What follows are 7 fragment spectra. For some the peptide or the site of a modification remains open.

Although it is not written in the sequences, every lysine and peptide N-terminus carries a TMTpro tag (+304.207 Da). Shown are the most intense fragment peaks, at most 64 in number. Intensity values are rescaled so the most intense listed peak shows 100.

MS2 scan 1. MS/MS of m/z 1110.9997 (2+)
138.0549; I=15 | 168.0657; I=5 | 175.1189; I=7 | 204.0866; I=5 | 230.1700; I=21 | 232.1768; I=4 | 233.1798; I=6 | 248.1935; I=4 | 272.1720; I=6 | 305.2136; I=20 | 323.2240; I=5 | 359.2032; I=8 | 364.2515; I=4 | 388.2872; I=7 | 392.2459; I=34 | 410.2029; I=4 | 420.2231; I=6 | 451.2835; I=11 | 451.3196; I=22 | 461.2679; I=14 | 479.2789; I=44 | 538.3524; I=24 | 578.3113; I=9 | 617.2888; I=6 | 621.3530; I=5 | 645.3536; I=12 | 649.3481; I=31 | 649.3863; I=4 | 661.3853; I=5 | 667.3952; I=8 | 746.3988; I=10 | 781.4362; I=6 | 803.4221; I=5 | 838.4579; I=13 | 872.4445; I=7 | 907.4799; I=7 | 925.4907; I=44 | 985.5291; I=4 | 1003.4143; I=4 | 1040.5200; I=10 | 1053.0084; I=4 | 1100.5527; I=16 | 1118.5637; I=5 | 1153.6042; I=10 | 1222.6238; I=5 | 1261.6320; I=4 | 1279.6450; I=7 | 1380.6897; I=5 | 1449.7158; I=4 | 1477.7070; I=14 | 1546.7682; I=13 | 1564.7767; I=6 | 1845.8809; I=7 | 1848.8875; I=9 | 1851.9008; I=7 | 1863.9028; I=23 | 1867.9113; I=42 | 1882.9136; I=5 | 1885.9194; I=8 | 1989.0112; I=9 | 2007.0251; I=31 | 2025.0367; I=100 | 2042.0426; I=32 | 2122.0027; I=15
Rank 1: SSPS[Phospho]TGS[Phospho]LDSGNESK (55%) / SS[Phospho]PSTGS[Phospho]LDSGNESK (40%)
Source protein: Arf-GAP with coiled-coil, ANK repeat and PH domain-containing protein 2 (ACAP2, Q15057)
Matched peaks for the leading candidate: {"b(2)+": 479.2789, "y(6)+": 925.4907, "b(1)+": 392.2459, "y(2)+": 538.3524, "y(1)+": 451.3196, "cleaved tag": 305.2136, "b(2)-H2O+": 461.2679, "y(5)+": 838.4579, "b(4)-H3PO4+": 645.3536, "a(2)+": 451.2835, "b(5)-H3PO4+": 746.3988, "y(7)+": 1040.5200, "y(8)+": 1153.6042, "y(3)+": 667.3952, "y(6)-H2O+": 907.4799, "y(10)-H3PO4+": 1279.6450, "y(4)+": 781.4362, "y(9)-H3PO4+": 1222.6238, "y(11)-H3PO4+": 1380.6897, "b(6)-H3PO4+": 803.4221, "a(1)+": 364.2515, "y(3)-H2O+": 649.3863}

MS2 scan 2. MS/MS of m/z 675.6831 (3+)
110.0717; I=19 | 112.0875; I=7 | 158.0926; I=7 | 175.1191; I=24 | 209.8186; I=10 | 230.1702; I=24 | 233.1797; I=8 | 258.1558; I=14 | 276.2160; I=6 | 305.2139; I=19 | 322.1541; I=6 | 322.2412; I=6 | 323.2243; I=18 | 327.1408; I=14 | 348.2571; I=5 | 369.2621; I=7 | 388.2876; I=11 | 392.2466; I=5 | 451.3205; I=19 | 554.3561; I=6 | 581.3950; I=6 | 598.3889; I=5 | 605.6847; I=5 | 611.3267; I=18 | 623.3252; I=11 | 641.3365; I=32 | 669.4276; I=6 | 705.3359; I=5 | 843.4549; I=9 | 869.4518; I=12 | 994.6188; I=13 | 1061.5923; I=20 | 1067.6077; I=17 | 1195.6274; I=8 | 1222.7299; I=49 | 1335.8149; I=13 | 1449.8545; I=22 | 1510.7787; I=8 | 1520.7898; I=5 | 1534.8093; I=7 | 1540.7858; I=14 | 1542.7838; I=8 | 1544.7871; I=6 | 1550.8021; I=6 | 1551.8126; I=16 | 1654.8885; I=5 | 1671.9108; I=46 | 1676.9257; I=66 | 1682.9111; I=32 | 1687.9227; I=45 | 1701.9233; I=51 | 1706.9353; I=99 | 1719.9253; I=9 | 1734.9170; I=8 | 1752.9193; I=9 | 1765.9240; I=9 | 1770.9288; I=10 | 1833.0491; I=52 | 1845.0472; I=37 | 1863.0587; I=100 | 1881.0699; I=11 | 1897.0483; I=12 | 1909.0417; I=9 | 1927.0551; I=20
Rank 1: KQELDLNSS[Phospho]M[Oxidation]R (55%) / KQELDLNS[Phospho]SM[Oxidation]R (35%)
Source protein: Protein PALS1 (PALS1, Q8N3R9)
Matched peaks for the leading candidate: {"b(5)+": 1222.7299, "y(1)+": 175.1191, "b(7)+": 1449.8545, "cleaved tag": 305.2139, "y(2)-CH4SO+": 258.1558, "b(6)+": 1335.8149, "b(3)+": 994.6188, "y(1)-NH3+": 158.0926, "imm(R-NH3)": 112.0875, "b(1)++": 369.2621, "y(2)+": 322.1541, "b(4)++": 554.3561, "y(6)-H3PO4+": 705.3359}

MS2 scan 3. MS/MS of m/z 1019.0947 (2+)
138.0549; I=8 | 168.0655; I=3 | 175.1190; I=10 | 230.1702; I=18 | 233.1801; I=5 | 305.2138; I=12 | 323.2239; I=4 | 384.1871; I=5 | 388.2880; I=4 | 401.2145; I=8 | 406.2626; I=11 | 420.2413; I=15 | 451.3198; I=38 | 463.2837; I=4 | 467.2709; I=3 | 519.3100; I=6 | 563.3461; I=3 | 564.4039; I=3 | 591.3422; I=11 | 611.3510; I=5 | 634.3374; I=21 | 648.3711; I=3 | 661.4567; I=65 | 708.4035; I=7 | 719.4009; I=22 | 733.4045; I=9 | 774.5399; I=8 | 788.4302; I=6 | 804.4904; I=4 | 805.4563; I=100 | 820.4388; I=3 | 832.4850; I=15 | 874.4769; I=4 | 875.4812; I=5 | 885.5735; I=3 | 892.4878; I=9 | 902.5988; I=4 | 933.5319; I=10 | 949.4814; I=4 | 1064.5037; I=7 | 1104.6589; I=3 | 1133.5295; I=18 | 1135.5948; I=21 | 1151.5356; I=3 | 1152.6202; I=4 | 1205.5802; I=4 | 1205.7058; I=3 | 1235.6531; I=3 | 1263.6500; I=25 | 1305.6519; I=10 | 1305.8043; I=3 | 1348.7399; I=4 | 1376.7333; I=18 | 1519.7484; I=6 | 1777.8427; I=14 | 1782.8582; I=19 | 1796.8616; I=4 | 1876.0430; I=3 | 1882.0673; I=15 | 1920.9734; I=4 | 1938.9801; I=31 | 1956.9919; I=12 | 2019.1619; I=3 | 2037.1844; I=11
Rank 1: TGQQLTSDQLPIK (99%)
Molecular formula: C77[13C]14H155N19[15N]4O28; Matched intensity: 42%; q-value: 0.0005; Source protein: Target of Nesh-SH3 (ABI3BP, Q7Z7G0)
Matched peaks: {"y(3)+": 661.4567, "y(1)+": 451.3198, "b(9)+": 1263.6500, "b(4)+": 719.4009, "b(8)+": 1135.5948, "b(10)+": 1376.7333, "b(5)+": 832.4850, "cleaved tag": 305.2138, "b(3)+": 591.3422, "b(1)+": 406.2626, "precursor+": 2037.1844, "b(6)+": 933.5319, "y(4)+": 774.5399, "y(5)+": 902.5988, "b(2)+": 463.2837, "a(5)+": 804.4904, "a(10)+": 1348.7399, "a(3)+": 563.3461, "a(9)+": 1235.6531, "y(7)+": 1104.6589, "y(2)+": 564.4039, "y(8)+": 1205.7058, "y(5)-NH3+": 885.5735}

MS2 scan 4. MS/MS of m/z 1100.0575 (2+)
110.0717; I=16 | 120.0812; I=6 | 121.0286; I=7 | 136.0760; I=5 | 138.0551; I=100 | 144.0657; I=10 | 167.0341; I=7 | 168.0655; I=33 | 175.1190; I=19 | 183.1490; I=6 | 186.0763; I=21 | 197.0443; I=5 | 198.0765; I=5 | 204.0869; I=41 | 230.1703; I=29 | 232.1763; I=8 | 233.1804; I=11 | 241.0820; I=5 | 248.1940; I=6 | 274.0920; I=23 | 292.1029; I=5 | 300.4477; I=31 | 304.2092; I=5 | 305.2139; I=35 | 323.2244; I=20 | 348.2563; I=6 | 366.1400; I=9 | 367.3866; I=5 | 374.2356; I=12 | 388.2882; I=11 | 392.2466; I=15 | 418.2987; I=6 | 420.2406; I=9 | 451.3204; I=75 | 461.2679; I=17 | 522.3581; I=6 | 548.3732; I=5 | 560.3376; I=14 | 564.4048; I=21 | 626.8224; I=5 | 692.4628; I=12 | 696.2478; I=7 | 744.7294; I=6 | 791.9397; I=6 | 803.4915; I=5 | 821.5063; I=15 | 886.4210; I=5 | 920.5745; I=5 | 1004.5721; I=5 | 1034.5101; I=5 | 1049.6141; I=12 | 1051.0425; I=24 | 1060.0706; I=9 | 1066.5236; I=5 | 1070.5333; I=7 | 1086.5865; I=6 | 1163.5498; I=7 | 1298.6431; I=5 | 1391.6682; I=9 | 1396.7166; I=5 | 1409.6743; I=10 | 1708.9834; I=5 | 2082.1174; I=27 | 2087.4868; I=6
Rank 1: SS[Phospho]VTFEDEVEQIK (90%)
Molecular formula: C81[13C]14H154N17[15N]4O35P; Matched intensity: 28%; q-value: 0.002; Source protein: G-protein coupled receptor 161 (GPR161, Q8N6U8)
Matched peaks: {"y(1)+": 451.3204, "cleaved tag": 305.2139, "y(2)+": 564.4048, "b(2)-H3PO4+": 461.2679, "y(4)+": 821.5063, "b(1)+": 392.2466, "b(3)-H3PO4+": 560.3376, "y(3)+": 692.4628, "y(6)+": 1049.6141, "b(10)-H3PO4+": 1409.6743, "imm(F)": 120.0812, "y(4)-H2O+": 803.4915, "y(5)+": 920.5745}

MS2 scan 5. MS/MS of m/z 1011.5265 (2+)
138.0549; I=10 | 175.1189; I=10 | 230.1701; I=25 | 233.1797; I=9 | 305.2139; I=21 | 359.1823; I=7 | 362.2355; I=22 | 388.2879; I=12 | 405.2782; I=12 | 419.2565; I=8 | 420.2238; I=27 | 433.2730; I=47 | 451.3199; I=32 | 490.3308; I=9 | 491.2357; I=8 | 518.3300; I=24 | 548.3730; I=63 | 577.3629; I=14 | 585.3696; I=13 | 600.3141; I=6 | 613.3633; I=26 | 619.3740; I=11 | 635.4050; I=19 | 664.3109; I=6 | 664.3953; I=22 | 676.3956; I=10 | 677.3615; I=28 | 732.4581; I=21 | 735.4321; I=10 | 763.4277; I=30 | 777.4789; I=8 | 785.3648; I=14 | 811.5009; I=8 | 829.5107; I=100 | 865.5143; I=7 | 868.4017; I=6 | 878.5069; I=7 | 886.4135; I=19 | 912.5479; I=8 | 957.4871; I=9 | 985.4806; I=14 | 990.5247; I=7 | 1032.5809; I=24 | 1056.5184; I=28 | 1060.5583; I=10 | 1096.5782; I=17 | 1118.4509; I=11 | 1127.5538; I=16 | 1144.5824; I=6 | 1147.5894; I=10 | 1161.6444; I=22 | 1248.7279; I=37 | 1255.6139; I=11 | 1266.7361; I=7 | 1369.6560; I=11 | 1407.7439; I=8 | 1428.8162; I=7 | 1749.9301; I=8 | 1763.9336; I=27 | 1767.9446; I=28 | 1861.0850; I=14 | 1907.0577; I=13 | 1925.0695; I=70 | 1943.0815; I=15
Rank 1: GGVTGSPEASISGS[Phospho]K (90%) / GGVTGSPEASIS[Phospho]GSK (10%)
Molecular formula: C70[13C]14H143N18[15N]4O32P; Matched intensity: 22%; Source protein: Neuroblast differentiation-associated protein AHNAK (AHNAK, Q09666)
Matched peaks for the leading candidate: {"y(1)+": 451.3199, "b(6)+": 763.4277, "b(3)+": 518.3300, "b(1)+": 362.2355, "y(4)-H3PO4+": 664.3953, "y(9)-H3PO4+": 1161.6444, "cleaved tag": 305.2139, "y(3)-H3PO4+": 577.3629, "b(4)+": 619.3740, "b(9)+": 1060.5583, "a(6)+": 735.4321, "b(5)+": 676.3956, "b(10)+": 1147.5894, "a(3)+": 490.3308, "y(5)-H3PO4+": 777.4789, "b(2)+": 419.2565}

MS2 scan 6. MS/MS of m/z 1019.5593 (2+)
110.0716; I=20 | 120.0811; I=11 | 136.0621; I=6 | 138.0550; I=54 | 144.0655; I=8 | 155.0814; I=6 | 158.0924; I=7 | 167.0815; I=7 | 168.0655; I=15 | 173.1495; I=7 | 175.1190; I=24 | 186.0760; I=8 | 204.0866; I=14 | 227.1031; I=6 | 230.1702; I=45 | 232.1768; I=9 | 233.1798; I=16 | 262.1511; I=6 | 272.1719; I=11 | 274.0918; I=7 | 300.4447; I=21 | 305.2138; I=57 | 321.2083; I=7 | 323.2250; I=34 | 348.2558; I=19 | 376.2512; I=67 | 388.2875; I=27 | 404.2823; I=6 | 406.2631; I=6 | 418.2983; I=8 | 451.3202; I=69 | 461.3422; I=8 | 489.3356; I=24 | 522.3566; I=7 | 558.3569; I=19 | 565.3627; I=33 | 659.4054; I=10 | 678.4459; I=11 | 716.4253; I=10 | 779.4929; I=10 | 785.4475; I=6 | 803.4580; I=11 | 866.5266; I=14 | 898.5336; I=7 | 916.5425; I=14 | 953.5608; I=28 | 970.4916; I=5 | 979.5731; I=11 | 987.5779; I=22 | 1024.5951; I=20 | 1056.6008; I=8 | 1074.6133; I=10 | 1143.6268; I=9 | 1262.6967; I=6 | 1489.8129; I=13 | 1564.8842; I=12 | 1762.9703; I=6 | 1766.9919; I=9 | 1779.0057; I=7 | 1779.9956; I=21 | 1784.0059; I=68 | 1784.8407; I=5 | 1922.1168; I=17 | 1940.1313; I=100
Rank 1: AIS[Phospho]TGSLASSTLNK (85%) / AIST[Phospho]GSLASSTLNK (5%)
Molecular formula: C72[13C]14H151N18[15N]4O31P; Matched intensity: 41%; Source protein: Tyrosine-protein phosphatase non-receptor type 13 (PTPN13, Q12923)
Matched peaks for the leading candidate: {"y(1)+": 451.3202, "b(1)+": 376.2512, "cleaved tag": 305.2138, "y(2)+": 565.3627, "y(6)+": 953.5608, "b(2)+": 489.3356, "b(8)-H3PO4+": 987.5779, "y(7)+": 1024.5951, "a(1)+": 348.2558, "b(3)-H3PO4+": 558.3569, "b(7)-H3PO4+": 916.5425, "y(5)+": 866.5266, "b(13)-H3PO4+": 1489.8129, "y(13)-H3PO4+": 1564.8842, "b(6)-H3PO4+": 803.4580, "y(3)+": 678.4459, "b(4)-H3PO4+": 659.4054, "y(4)+": 779.4929, "b(5)-H3PO4+": 716.4253, "b(9)-H3PO4+": 1074.6133, "a(2)+": 461.3422, "b(11)-H3PO4+": 1262.6967}

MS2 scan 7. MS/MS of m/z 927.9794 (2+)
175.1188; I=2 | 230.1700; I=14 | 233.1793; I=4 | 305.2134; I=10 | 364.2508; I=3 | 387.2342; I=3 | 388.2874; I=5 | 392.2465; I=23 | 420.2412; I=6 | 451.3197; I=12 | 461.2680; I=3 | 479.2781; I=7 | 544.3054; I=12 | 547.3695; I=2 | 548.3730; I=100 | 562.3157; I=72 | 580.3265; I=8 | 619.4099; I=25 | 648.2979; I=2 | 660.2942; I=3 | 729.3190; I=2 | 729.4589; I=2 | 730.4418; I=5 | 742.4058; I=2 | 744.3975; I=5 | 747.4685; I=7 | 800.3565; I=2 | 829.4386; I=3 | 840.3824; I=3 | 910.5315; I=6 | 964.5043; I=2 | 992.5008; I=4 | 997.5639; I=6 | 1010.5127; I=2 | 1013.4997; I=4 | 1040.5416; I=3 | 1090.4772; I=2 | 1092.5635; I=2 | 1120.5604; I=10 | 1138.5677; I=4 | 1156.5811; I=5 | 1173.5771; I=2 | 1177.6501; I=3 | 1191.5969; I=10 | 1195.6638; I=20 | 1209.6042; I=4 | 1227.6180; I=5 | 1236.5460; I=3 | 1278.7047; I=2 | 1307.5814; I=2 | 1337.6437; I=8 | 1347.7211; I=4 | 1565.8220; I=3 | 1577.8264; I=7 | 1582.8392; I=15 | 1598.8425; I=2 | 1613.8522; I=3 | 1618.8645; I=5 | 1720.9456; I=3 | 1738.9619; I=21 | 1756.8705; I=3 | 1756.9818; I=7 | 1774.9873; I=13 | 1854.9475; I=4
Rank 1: SST[Phospho]PTSYQAPK (98%)
Molecular formula: C66[13C]14H130N15[15N]4O28P; Matched intensity: 61%; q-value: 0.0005; Source protein: Actin-binding LIM protein 3 (ABLIM3, O94929)
Matched peaks: {"y(2)+": 548.3730, "b(3)-H3PO4+": 562.3157, "y(3)+": 619.4099, "b(1)+": 392.2465, "y(8)+": 1195.6638, "y(1)+": 451.3197, "cleaved tag": 305.2134, "b(2)+": 479.2781, "y(4)+": 747.4685, "y(5)+": 910.5315, "y(6)+": 997.5639, "y(4)-NH3+": 730.4418, "b(9)-H3PO4+": 1209.6042, "b(8)-H3PO4+": 1138.5677, "precursor+": 1854.9475, "b(3)+": 660.2942, "a(1)+": 364.2508, "y(8)-H2O+": 1177.6501, "b(8)+": 1236.5460, "b(2)-H2O+": 461.2680, "b(5)-H2O+": 840.3824, "b(7)-H3PO4+": 1010.5127, "b(9)+": 1307.5814, "y(4)-H2O+": 729.4589, "b(7)-H2O+": 1090.4772, "y(9)-H3PO4+": 1278.7047, "int. PTSYQA": 648.2979}

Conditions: Sample species: Homo sapiens. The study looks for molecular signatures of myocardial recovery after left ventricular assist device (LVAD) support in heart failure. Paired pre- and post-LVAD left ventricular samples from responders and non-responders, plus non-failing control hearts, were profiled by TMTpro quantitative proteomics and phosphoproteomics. Proteins were proteolysed with trypsin. The mass spectrometer was Q Exactive HF-X. The software merged each recognised isotope cluster into one peak at charge 1.